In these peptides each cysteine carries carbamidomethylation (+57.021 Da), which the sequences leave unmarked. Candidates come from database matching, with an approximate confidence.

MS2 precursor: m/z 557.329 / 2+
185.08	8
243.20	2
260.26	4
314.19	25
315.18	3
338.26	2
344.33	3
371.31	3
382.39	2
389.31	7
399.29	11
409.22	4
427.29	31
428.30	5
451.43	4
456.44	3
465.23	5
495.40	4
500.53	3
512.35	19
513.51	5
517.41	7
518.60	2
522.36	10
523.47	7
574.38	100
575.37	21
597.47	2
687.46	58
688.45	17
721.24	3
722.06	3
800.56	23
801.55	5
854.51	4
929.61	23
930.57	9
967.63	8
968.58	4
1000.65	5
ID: LAEILGQEIK
Chance of being right: 0.99
Elemental formula: C50H88N12O16
Calculated monoisotopic mass: 1112.6441 Da
Cleavages seen: 9 of 9
Protein: Phosphoglycerate kinase (pgk, Q7WZ28)
Residues: 86-95
Taxon: Mesomycoplasma hyopneumoniae
Observed mass: 1112.643 Da
Order not fixed by the main ion series: none
Peak identities:
mz,ion
260.26,y2+
389.31,y3+
517.41,y4+
574.38,y5+
687.46,y6+
344.33,y6++
800.56,y7+
929.61,y8+
465.23,y8++
1000.65,y9+
185.08,b2+
314.19,b3+
427.29,b4+
597.47,b6+
854.51,b8+
967.63,b9+
243.20,y2-NH3+
371.31,y3-H2O+
409.22,b4-H2O+
522.36,b5-H2O+
399.29,a4+
512.35,a5+
428.30,b4+ M+1
518.60,y4+ M+1
575.37,y5+ M+1
688.45,y6+ M+1
801.55,y7+ M+1
930.57,y8+ M+1
968.58,b9+ M+1

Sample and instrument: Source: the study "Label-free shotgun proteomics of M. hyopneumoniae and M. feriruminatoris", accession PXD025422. Species in the dataset: Mesomycoplasma hyopneumoniae 232 and Mycoplasma feriruminatoris. Enzyme used for proteolysis: trypsin. The instrument was LTQ Orbitrap Velos, and the fragmentation method was CID. The fragment scans are low resolution (about ±0.5 m/z).